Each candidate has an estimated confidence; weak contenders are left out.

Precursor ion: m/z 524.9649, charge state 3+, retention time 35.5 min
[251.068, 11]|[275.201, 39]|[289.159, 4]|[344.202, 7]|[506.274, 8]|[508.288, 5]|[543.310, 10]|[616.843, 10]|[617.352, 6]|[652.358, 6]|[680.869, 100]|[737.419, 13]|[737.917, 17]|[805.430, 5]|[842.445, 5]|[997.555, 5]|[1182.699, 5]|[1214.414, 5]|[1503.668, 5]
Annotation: 289.16 [y3 +GGR]; 344.20 [y6²⁺ +RLE]; 543.31 [y10²⁺]; 616.84 [y11²⁺ +F]; 652.36 [y12²⁺ +A]; 680.87 [y13²⁺ +G]; 737.42 [y14²⁺ +L]; 997.56 [y9-NH3]; 737.92 [y14²⁺ isotope]
Putative peptide: VLGAFALVDRLEGGR (99%)
PTMs: none; Error: -3.5 ppm; Share of listed intensity explained: 64%; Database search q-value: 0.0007; From protein: Orotate phosphoribosyltransferase (pyrE, A0A7Y4IDG0); Protein's organism: Myxococcus xanthus

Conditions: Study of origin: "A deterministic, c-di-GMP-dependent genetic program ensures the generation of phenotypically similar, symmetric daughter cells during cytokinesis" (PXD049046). The sample material stems from Myxococcus xanthus. Experimental condition: material: cells; treatment: biotin 100 µM and cephalexin 35 µg/ml; time: 4 h; medium: 1% CTT liquid medium; extract: streptavidin enrichment of biotinylated proteins, on-bead tryptic digest. Digestion was done with trypsin. Mass spectrometer: Orbitrap Exploris 480. Fragmentation method: HCD.